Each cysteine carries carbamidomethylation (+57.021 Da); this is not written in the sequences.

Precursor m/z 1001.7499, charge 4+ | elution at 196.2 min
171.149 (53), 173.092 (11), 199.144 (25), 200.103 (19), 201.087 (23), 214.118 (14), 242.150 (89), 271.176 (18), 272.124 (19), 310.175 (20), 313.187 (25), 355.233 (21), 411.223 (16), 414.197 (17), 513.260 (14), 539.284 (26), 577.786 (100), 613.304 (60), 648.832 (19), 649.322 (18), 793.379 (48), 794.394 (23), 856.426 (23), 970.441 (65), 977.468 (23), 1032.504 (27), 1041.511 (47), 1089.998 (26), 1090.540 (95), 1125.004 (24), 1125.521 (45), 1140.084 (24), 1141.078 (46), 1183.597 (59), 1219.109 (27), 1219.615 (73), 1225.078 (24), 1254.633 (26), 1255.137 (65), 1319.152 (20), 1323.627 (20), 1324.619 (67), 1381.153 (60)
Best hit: VVNEAEEQALAAAAEAASVVQMDETLERPDTLIGATYK
Estimated confidence: fairly high
Mods: none
Chemical formula: C171H279N45O63S
Explained intensity: 52%
Bonds covered: 13 of 37
Source protein: ribonucleoside-diphosphate reductase (nrdJb, Q9HT77)
Protein positions: 15-52
Neutral mass: 4002.970 Da
Stretches of unproven order: E4-A5, E6-A9, L10-A14, V20-I33, G34-A35, Y37-K38
Peak labels: a2 171.15; b2 199.14; AAA internal 214.12; IGA internal 242.15; AAE internal 272.12; y2 310.18; b3 313.19; LIGA internal 355.23; y3 411.22; VNEA internal 414.20; b5 513.26; y5 539.28; b9 970.44; y18-17(2+) 1032.50; y19(2+) 1090.54; y20(2+) 1140.08; y21(2+) 1183.60; y22(2+) 1219.11; y22(2+) isotope 1219.62; y23(2+) 1254.63; y23(2+) isotope 1255.14; y24(2+) 1319.15

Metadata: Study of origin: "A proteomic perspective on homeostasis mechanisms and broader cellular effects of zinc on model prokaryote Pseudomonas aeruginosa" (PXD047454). The origin of the sample is Pseudomonas aeruginosa PAO1. Experimental condition: material: cells; medium: M9 minimal medium; time: 16 h (mid-log phase). The peptides result from digestion with trypsin. Data were collected on Q Exactive.